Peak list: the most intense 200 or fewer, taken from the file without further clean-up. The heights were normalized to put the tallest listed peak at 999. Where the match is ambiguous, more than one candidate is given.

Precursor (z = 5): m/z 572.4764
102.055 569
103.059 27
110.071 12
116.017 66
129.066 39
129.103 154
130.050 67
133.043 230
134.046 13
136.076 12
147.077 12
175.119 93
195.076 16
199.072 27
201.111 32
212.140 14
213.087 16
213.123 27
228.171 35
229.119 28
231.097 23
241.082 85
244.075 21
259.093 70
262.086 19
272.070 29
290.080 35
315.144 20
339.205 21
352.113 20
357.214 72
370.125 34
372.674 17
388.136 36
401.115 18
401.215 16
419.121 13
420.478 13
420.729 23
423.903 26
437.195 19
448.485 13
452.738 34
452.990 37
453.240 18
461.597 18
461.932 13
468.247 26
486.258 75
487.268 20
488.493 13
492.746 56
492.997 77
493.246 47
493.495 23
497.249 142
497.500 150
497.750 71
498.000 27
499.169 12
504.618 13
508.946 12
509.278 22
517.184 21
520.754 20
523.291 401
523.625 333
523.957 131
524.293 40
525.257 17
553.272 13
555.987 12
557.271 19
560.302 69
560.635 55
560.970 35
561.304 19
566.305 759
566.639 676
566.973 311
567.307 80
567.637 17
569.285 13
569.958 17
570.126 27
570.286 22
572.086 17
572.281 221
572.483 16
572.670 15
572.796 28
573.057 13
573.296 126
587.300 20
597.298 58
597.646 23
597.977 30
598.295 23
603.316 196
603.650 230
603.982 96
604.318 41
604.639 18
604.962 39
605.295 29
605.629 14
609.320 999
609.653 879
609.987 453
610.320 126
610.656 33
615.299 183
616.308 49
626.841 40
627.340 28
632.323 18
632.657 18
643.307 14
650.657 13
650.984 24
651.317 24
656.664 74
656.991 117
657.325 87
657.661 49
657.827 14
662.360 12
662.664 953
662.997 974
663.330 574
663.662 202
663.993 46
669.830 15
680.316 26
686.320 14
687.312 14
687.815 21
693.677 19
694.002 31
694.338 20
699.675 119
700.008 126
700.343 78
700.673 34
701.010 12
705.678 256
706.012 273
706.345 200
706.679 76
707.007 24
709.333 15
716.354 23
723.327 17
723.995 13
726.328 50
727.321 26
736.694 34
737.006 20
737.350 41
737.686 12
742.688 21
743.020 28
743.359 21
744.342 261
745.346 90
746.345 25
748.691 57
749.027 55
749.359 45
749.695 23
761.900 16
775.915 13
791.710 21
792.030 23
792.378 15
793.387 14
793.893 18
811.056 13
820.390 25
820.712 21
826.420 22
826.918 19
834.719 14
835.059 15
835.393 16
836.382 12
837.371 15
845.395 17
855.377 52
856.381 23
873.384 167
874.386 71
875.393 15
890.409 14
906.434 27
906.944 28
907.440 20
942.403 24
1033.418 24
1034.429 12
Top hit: KVEEEEEC[+57.0215]EEGQIPRPRPQHPER
Match probability: 99%
Modifications: carbamidomethylation on C8
Backbone bonds with an ion: 13 of 22
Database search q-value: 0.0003
Precursor neutral mass: 2857.346 Da
Peptide ends: one end was not made by the enzyme
Fragment ions: y1 at 175.119; y3 at 401.215; y3(2+) at 201.111; y10(3+) at 423.903; y11(3+) at 461.597; y13(3+) at 523.291; y14(3+) at 566.305; y15(3+) at 609.320; y16(3+) at 662.664; y17(3+) at 705.678; y18(3+) at 748.691; y19(3+) at 791.710; y20(3+) at 834.719; b2 at 228.171; b3 at 357.214; b4 at 486.258; b5 at 615.299; b6 at 744.342; b6(2+) at 372.674; b7 at 873.384; b7(2+) at 437.195; b8 at 1033.418; y10-NH3(2+) at 626.841; y13-NH3(2+) at 775.915; b3-H2O at 339.205; b4-H2O at 468.247; b6-H2O at 726.328; b6-NH3 at 727.321; b7-H2O at 855.377; a5 at 587.300; a7 at 845.395; internal-VE at 229.119; internal-EE-CO at 231.097; internal-EE-H2O at 241.082; internal-EE at 259.093; internal-EC[+57.0215]-CO at 262.086; internal-EC[+57.0215]-H2O at 272.070; internal-EC[+57.0215] at 290.080; internal-EEE-H2O at 370.125; internal-EEE at 388.136; internal-EEC[+57.0215]-H2O at 401.115; internal-EEC[+57.0215] at 419.121; imm. E at 102.055; imm. H at 110.071; imm. C(cam) at 133.043; imm. E iso1 at 103.059; imm. C(cam) iso1 at 134.046; y11(3+) iso1 at 461.932; y13(3+) iso1 at 523.625; y13(3+) iso2 at 523.957; y13(3+) iso3 at 524.293; y14(3+) iso1 at 566.639; y14(3+) iso2 at 566.973; y14(3+) iso3 at 567.307; y15(3+) iso1 at 609.653; y15(3+) iso2 at 609.987; y15(3+) iso3 at 610.320; b5 iso1 at 616.308; y10-NH3(2+) iso1 at 627.340; y16(3+) iso1 at 662.997; y16(3+) iso2 at 663.330; y16(3+) iso3 at 663.662; y17(3+) iso1 at 706.012; y17(3+) iso2 at 706.345; y17(3+) iso3 at 706.679; b6 iso1 at 745.346; b6 iso2 at 746.345; y18(3+) iso1 at 749.027; y18(3+) iso2 at 749.359; y18(3+) iso3 at 749.695; y20(3+) iso1 at 835.059; y20(3+) iso2 at 835.393; b7-H2O iso1 at 856.381; b7 iso1 at 874.386; b7 iso2 at 875.393; b8 iso1 at 1034.429

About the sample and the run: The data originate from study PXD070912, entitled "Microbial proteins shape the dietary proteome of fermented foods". Conditions of this sample: material: tempeh; extract: SDS lysate, S-Trap tryptic peptides. Digestion enzyme: trypsin. Acquisition: HCD on Orbitrap Exploris 480.